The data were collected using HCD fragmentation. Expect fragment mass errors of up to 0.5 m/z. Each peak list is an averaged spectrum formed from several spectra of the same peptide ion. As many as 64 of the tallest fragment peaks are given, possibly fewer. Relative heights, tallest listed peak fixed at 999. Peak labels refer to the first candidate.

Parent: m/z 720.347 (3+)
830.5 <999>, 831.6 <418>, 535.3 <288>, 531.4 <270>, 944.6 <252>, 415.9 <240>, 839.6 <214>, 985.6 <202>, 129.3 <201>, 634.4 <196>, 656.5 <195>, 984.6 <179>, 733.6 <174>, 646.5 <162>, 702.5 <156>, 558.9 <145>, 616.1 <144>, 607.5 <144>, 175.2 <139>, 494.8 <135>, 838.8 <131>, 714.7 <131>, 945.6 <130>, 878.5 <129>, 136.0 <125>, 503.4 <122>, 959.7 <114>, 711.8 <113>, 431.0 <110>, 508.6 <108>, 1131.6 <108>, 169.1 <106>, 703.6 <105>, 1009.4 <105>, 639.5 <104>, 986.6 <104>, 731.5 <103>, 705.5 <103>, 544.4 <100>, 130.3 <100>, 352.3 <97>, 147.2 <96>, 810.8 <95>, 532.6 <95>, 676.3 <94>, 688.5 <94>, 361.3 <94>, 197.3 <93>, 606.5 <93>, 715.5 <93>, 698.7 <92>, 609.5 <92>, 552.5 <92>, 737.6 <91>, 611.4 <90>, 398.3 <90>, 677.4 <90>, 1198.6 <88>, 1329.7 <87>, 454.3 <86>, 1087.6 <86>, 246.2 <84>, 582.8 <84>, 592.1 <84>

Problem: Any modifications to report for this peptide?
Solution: No, none to report.

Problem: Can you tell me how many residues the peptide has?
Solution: The peptide is 19 residues long.

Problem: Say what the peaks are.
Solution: 175.2 y1 +R; 361.3 y2 +W; 531.4 y4 +AV; 646.5 y5 +D; 733.6 y6 +S; 944.6 y8 +NP; 197.3 b2 +VP; 634.4 b6; 731.5 b7 +P; 959.7 b9 +VE; 1087.6 b10 +Q; 544.4 b10++; 535.3 b10-H2O++; 169.1 a2; 415.9 b8++ or y7++; 656.5 b12-H2O++ or y11-H2O++; 830.5 y7 or b8; 1329.7 y11 or b12; 532.6 y4 isotope; 945.6 y8 isotope

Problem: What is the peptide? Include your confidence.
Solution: VPGNEHPVEQQNPSDAVWR
How sure: 99%